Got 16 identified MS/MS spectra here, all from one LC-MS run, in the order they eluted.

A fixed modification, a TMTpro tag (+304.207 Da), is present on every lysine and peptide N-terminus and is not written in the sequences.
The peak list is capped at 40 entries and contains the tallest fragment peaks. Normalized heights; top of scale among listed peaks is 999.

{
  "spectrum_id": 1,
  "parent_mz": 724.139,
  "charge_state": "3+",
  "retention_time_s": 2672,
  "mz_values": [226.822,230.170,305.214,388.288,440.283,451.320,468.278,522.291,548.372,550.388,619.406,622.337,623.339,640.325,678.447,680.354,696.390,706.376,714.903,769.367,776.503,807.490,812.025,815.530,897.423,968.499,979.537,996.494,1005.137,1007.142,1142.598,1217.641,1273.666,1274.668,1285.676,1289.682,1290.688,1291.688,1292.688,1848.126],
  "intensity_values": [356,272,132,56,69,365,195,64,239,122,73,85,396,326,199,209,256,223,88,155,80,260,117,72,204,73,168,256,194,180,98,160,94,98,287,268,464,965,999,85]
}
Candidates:
#1 KGKEPVAPK 0.90
Calculated mass: 2169.3991 Da
Bond coverage: 4 of 8
Stretches of unproven order: K1-E4, P5-V6
Peaks accounted for:
  305.214 cleaved tag
  451.320 y1
  548.372 y2
  619.406 y3
  678.447 b4 2+
  776.503 b6 2+
  812.025 b7 2+
  815.530 y5
Probably mixed in: YGDEQVK, 2+, precursor 723.91. Ions: y2 550.388, b3 640.325, b4 769.367, y4 807.490, b5 897.423, y6 979.537, b6 996.494

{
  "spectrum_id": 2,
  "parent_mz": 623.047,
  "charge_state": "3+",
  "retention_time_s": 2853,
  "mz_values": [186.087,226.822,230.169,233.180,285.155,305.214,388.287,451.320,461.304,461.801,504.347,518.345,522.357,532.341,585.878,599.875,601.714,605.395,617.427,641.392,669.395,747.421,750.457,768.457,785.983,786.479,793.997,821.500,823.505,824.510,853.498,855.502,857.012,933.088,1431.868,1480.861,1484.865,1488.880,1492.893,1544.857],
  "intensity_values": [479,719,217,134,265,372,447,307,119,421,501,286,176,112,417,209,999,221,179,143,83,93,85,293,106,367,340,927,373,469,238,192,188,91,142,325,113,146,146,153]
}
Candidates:
#1 KGQIYM(+15.99)AK 0.90
Calculated mass: 1866.1219 Da
Bond coverage: 5 of 7
Stretches of unproven order: K1-Q3
Peaks accounted for:
  305.214 cleaved tag
  451.320 y1
  461.801 b3 2+
  504.347 y2-H2O
  518.345 b4 2+
  522.357 y2
  599.875 b5 2+
  601.714 p-CH4SO 3+
  605.395 y3-CH4SO
  669.395 y3
  768.457 y4-CH4SO

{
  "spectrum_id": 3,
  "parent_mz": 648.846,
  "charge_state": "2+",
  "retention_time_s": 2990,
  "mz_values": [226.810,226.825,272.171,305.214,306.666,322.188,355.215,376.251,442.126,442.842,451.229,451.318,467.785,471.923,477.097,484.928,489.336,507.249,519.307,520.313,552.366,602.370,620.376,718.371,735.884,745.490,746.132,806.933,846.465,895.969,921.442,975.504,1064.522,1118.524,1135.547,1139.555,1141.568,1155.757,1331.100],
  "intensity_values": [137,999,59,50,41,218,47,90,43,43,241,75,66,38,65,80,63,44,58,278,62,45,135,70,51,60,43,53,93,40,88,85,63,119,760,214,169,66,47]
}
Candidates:
#1 ALNQDEFR 0.95
Calculated mass: 1295.6795 Da
Bond coverage: 4 of 7
Stretches of unproven order: N3-D5, F7-R8
Peaks accounted for:
  305.214 cleaved tag
  322.188 y2
  376.251 b1
  451.229 y3
  489.336 b2
  846.465 b5
  921.442 y7
  975.504 b6

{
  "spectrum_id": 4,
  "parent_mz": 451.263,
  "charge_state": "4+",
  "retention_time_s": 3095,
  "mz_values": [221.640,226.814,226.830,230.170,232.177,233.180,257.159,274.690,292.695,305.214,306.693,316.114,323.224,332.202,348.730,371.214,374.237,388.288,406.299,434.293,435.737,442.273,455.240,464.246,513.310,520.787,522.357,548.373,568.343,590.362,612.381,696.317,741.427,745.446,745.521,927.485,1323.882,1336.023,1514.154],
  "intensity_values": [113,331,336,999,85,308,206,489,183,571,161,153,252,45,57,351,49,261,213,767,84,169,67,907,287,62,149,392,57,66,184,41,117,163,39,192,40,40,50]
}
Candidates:
#1 HAVEEGLVDPK 0.99
Calculated mass: 1801.0231 Da
Bond coverage: 9 of 10
Stretches of unproven order: P10-K11
Peaks accounted for:
  221.640 b1 2+
  257.159 b2 2+
  274.690 y2 2+
  305.214 cleaved tag
  306.693 b3 2+
  316.114 internal-EEG
  332.202 y3 2+
  371.214 b4 2+
  434.293 y1-NH3
  435.737 b5 2+
  442.273 b1
  455.240 b6-H2O 2+
  464.246 b6 2+
  513.310 b2
  520.787 b7 2+
  548.373 y2
  612.381 b3
  741.427 b4
  745.446 y4-NH3
  927.485 b6

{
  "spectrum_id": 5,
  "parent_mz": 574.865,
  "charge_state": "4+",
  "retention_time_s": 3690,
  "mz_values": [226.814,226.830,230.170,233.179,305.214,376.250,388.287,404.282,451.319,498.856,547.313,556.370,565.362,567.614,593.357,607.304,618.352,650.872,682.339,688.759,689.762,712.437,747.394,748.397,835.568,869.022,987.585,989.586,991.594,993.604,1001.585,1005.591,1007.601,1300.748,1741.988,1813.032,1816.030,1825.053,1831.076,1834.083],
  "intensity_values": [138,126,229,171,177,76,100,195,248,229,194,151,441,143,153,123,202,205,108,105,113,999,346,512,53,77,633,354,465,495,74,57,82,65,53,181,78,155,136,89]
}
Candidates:
#1 VSKFDDLKK 0.90
Calculated mass: 2295.4308 Da
Bond coverage: 4 of 8
Stretches of unproven order: S2-D5, L7-K8
Peaks accounted for:
  305.214 cleaved tag
  404.282 b1
  451.319 y1
  498.856 y3 2+
  556.370 y4 2+
  593.357 b5 2+
  650.872 b6 2+
  1300.748 b6

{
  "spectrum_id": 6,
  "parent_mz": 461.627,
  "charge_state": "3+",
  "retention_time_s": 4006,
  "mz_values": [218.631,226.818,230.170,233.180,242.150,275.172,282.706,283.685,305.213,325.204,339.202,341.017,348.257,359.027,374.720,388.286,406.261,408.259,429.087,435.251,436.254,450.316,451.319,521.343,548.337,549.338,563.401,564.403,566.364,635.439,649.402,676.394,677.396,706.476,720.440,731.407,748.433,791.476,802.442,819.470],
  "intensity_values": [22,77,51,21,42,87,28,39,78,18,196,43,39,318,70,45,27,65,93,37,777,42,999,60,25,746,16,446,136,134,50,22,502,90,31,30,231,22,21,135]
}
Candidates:
#1 MLQAAIK 0.99
Calculated mass: 1381.8612 Da
Bond coverage: 6 of 6
Stretches of unproven order: none
Peaks accounted for:
  242.150 internal-LQ
  282.706 y2 2+
  305.213 cleaved tag
  408.259 a1
  436.254 b1
  451.319 y1
  521.343 a2
  549.338 b2
  564.403 y2
  635.439 y3
  649.402 a3
  677.396 b3
  706.476 y4
  720.440 a4
  731.407 b4-NH3
  748.433 b4
  791.476 a5
  802.442 b5-NH3
  819.470 b5

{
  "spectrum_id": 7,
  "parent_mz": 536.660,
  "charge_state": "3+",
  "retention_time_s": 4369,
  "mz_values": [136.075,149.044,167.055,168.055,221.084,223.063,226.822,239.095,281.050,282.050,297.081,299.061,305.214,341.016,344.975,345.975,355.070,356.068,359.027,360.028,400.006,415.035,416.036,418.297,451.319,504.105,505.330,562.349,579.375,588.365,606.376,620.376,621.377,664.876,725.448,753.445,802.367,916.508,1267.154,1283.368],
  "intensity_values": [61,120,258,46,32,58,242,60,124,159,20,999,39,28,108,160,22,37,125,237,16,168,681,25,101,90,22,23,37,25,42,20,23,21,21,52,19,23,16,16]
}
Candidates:
#1 TVTFYIQK 0.90
Calculated mass: 1606.9580 Da
Bond coverage: 6 of 7
Stretches of unproven order: T1-V2
Peaks accounted for:
  136.075 immonium Y
  305.214 cleaved tag
  451.319 y1
  505.330 b2
  562.349 y2-NH3
  579.375 y2
  588.365 b3-H2O
  606.376 b3
  725.448 a4
  753.445 b4
  916.508 b5

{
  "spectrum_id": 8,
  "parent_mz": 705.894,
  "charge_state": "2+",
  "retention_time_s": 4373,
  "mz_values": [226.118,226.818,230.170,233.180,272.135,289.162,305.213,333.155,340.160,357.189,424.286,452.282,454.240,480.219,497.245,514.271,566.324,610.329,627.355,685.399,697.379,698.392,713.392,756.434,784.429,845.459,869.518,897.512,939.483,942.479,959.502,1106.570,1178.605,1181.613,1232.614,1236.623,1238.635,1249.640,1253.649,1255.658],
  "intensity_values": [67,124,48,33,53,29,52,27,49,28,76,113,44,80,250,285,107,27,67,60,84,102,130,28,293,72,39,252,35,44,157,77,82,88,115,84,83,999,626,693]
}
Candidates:
#1 FNFALPQNR 0.99
Calculated mass: 1409.7740 Da
Bond coverage: 6 of 8
Stretches of unproven order: P6-Q7, N8-R9
Peaks accounted for:
  272.135 y2-NH3
  289.162 y2
  305.213 cleaved tag
  333.155 internal-NFA
  340.160 internal-PQN
  424.286 a1
  452.282 b1
  497.245 y4-NH3
  514.271 y4
  566.324 b2
  610.329 y5-NH3
  627.355 y5
  685.399 a3
  697.379 p-NH3 2+
  698.392 y6
  713.392 b3
  756.434 a4
  784.429 b4
  845.459 y7
  869.518 a5
  897.512 b5
  942.479 y8-NH3
  959.502 y8

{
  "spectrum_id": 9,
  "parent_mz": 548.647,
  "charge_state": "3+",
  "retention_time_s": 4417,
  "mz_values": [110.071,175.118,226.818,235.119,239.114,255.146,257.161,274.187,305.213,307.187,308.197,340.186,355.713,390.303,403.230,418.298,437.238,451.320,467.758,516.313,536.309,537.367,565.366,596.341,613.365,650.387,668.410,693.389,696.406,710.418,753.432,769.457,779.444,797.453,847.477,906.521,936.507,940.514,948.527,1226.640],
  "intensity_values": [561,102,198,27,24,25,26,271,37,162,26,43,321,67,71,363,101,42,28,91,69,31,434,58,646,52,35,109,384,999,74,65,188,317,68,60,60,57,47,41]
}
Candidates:
#1 LFMTHPPLEVR 0.99
Calculated mass: 1642.9190 Da
Bond coverage: 10 of 10
Stretches of unproven order: none
Peaks accounted for:
  110.071 immonium H
  175.118 y1
  235.119 internal-HP
  239.114 internal-TH
  257.161 y2-NH3
  274.187 y2
  305.213 cleaved tag
  307.187 y5 2+
  308.197 internal-PPL
  340.186 internal-PLE
  355.713 y6 2+
  390.303 a1
  403.230 y3
  418.298 b1
  437.238 internal-PPLE
  467.758 b5 2+
  516.313 y4
  536.309 internal-PPLEV
  537.367 a2
  565.366 b2
  596.341 y5-NH3
  613.365 y5
  668.410 a3
  693.389 y6-NH3
  696.406 b3
  710.418 y6
  769.457 a4
  779.444 b4-H2O
  797.453 b4
  847.477 y7
  948.527 y8
  1226.640 y10

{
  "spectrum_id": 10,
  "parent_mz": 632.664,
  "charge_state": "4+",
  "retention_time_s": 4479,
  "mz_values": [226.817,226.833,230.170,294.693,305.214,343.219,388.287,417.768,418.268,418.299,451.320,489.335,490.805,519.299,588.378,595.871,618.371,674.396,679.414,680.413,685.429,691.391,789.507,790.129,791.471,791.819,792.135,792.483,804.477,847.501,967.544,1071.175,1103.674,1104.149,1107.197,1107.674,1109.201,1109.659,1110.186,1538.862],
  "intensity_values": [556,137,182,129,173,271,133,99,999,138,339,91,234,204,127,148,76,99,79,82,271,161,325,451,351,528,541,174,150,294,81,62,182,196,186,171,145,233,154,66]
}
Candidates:
#1 NKEPILEVLKK 0.90
Calculated mass: 2526.6255 Da
Bond coverage: 3 of 10
Stretches of unproven order: N1-E3, P4-I5, L6-K10
Peaks accounted for:
  305.214 cleaved tag
  417.768 b2-NH3 2+
  451.320 y1
  490.805 b3 2+
  595.871 b5 2+

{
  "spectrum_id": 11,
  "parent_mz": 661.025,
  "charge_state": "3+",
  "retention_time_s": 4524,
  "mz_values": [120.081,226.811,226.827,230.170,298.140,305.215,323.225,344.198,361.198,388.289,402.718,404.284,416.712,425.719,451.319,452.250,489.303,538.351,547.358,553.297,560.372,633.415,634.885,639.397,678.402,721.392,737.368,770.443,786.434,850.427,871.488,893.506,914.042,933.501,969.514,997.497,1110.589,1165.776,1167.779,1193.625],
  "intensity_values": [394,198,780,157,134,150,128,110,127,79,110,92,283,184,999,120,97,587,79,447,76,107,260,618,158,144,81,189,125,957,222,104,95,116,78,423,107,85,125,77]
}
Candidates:
#1 M(+15.99)TPAEFITMTSK 0.99
Calculated mass: 1980.0557 Da
Bond coverage: 10 of 11
Stretches of unproven order: P3-A4
Peaks accounted for:
  120.081 immonium F
  298.140 internal-PAE
  305.215 cleaved tag
  451.319 y1
  452.250 b1
  489.303 b2-CH4SO
  538.351 y2
  553.297 b2
  639.397 y3
  721.392 b4
  770.443 y4
  786.434 b5-CH4SO
  850.427 b5
  871.488 y5
  933.501 b6-CH4SO
  997.497 b6
  1110.589 b7
  1193.625 b8-H2O

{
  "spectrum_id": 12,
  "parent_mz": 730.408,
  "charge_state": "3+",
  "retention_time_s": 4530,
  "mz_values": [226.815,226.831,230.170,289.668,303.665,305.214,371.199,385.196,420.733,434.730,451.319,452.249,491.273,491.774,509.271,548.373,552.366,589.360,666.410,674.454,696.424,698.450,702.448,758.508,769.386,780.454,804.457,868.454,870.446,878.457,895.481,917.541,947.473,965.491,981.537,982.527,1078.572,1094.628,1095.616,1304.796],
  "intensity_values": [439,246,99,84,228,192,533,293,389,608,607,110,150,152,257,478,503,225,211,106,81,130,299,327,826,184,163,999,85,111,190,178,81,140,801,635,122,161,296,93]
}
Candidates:
#1 M(+15.99)GPYVLIISDNNTK 0.99
Calculated mass: 2188.2059 Da
Bond coverage: 11 of 13
Stretches of unproven order: P3-Y4, I8-S9
Peaks accounted for:
  305.214 cleaved tag
  451.319 y1
  452.249 b1
  509.271 b2
  552.366 y2
  666.410 y3
  769.386 b4
  780.454 y4
  804.457 b5-CH4SO
  868.454 b5
  878.457 y5-NH3
  895.481 y5
  917.541 b6-CH4SO
  965.491 y6-NH3
  981.537 b6
  1078.572 y7-NH3
  1094.628 b7

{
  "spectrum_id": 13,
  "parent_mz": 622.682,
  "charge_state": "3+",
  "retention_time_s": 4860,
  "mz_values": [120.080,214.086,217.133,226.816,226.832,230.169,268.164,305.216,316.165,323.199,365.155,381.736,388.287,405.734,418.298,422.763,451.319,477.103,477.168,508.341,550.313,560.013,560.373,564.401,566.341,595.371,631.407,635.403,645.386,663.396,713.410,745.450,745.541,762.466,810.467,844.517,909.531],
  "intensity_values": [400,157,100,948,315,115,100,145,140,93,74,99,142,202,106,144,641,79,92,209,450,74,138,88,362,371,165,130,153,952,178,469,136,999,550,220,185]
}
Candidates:
#1 TGSIVFM(+15.99)PFDK 0.99
Calculated mass: 1865.0254 Da
Bond coverage: 8 of 10
Stretches of unproven order: T1-S3
Peaks accounted for:
  120.080 immonium F
  305.216 cleaved tag
  405.734 y4 2+
  451.319 y1
  550.313 b3
  566.341 y2
  635.403 a4
  645.386 b4-H2O
  663.396 b4
  713.410 y3
  762.466 b5
  810.467 y4
  909.531 b6

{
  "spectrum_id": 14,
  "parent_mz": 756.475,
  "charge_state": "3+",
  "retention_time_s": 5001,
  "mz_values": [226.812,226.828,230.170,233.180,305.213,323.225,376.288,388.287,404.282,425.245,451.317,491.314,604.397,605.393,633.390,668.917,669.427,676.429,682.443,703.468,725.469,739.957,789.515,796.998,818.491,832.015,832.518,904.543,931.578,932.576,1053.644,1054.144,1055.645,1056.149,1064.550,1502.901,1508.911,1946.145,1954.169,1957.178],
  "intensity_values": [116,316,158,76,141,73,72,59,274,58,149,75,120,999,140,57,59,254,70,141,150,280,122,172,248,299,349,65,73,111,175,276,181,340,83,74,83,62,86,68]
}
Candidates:
#1 VSLVDLKDLAPGK 0.99
Calculated mass: 2266.4082 Da
Bond coverage: 11 of 12
Stretches of unproven order: P11-G12
Peaks accounted for:
  305.213 cleaved tag
  376.288 a1
  404.282 b1
  451.317 y1
  491.314 b2
  604.397 b3
  605.393 y3
  676.429 y4
  682.443 b7 2+
  703.468 b4
  725.469 y8 2+
  739.957 b8 2+
  789.515 y5
  818.491 b5
  832.015 b10 2+
  832.518 y10 2+
  904.543 y6
  931.578 b6
  932.576 y12 2+

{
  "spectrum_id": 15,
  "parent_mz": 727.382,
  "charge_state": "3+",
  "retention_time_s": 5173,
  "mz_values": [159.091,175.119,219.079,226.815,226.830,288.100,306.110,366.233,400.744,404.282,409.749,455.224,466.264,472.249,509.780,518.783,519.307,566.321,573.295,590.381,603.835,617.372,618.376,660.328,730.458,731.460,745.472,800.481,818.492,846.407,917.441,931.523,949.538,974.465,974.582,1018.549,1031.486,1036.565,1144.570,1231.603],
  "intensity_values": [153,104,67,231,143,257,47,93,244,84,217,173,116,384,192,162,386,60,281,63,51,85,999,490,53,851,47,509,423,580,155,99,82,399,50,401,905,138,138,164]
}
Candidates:
#1 VDVISMSLGGAWSTPAER 0.99
Calculated mass: 2179.1268 Da
Bond coverage: 15 of 17
Stretches of unproven order: P15-E17
Peaks accounted for:
  159.091 immonium W
  175.119 y1
  219.079 internal-SM
  288.100 internal-SMS-H2O
  306.110 internal-SMS
  404.282 b1
  455.224 y4-NH3
  472.249 y4
  519.307 b2
  573.295 y5
  590.381 a3
  618.376 b3
  660.328 y6
  731.460 b4
  800.481 b5-H2O
  818.492 b5
  846.407 y7
  917.441 y8
  931.523 b6-H2O
  949.538 b6
  974.465 y9
  1018.549 b7-H2O
  1031.486 y10
  1036.565 b7
  1144.570 y11
  1231.603 y12

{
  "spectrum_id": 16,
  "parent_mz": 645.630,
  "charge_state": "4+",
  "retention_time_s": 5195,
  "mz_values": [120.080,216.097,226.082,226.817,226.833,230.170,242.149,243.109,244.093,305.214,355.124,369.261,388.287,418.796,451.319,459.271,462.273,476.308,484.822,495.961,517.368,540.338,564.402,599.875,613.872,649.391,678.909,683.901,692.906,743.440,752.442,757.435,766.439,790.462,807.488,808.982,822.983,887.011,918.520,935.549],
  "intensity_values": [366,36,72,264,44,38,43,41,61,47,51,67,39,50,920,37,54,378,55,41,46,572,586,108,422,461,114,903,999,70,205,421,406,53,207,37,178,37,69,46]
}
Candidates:
#1 KVDQFASFLQNELK 0.99
Calculated mass: 2578.4941 Da
Bond coverage: 12 of 13
Stretches of unproven order: N11-E12
Peaks accounted for:
  120.080 immonium F
  216.097 internal-DQ-CO
  242.149 internal-LQ
  243.109 internal-QN
  244.093 internal-DQ
  305.214 cleaved tag
  369.261 b1 2+
  418.796 b2 2+
  451.319 y1
  459.271 y5-H2O 2+
  476.308 b3 2+
  540.338 b4 2+
  564.402 y2
  613.872 b5 2+
  649.391 b6 2+
  683.901 b7-H2O 2+
  692.906 b7 2+
  757.435 b8-H2O 2+
  766.439 b8 2+
  790.462 y4-NH3
  807.488 y4
  822.983 b9 2+
  887.011 b10 2+
  918.520 y5-NH3
  935.549 y5

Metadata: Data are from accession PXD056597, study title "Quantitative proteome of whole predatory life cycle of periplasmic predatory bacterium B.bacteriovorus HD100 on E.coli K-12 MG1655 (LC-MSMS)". The sample material stems from Bdellovibrio bacteriovorus HD100. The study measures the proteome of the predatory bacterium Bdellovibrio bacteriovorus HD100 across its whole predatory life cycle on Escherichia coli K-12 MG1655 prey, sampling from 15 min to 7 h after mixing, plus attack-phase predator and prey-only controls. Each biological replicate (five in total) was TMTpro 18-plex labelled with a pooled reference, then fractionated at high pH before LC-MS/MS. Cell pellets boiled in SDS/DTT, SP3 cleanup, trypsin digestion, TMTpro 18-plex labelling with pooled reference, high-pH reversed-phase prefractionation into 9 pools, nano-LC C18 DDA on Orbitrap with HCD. Sample details: strain: HD100 and K-12 MG1655; material: cell pellet; genotype: wild type; medium: Ca/HEPES buffer. Peptides were generated by digestion with trypsin. Source instrument: Orbitrap Fusion Lumos.